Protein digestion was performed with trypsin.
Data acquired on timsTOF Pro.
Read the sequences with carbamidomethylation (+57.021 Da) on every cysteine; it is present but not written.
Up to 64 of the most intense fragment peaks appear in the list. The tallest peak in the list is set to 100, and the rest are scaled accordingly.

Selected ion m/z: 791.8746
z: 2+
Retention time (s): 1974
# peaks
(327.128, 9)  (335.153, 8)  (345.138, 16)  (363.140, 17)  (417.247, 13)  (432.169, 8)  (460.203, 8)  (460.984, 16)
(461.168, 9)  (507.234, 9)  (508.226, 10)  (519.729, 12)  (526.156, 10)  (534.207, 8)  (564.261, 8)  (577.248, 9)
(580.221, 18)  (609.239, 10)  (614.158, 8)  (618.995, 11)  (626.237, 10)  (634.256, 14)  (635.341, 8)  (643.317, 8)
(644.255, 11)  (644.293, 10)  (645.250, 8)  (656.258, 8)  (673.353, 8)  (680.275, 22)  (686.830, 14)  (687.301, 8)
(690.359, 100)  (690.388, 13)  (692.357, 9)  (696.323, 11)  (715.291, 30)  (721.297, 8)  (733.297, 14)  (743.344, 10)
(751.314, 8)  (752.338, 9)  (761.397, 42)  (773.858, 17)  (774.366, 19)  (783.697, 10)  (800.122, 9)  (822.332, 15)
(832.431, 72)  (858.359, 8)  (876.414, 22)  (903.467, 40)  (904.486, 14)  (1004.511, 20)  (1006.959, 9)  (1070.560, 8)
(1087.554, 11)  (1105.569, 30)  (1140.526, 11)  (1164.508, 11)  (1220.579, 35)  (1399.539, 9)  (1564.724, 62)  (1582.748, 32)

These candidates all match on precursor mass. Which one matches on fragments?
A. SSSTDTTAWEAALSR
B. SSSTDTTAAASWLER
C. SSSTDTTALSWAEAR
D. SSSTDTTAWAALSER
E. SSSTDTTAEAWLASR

Best fit: B

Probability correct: 99%
Peak assignments: 690.359: y5; 832.431: y7; 761.397: y6; 903.467: y8; 1220.579: y11; 1582.748: precursor; 1105.569: y10; 680.275: b7; 1004.511: y9; 345.138: b4-H2O; 733.297: b8-H2O; 417.247: y3; 696.323: y13-NH3 2+; 1087.554: y10-H2O; 751.314: b8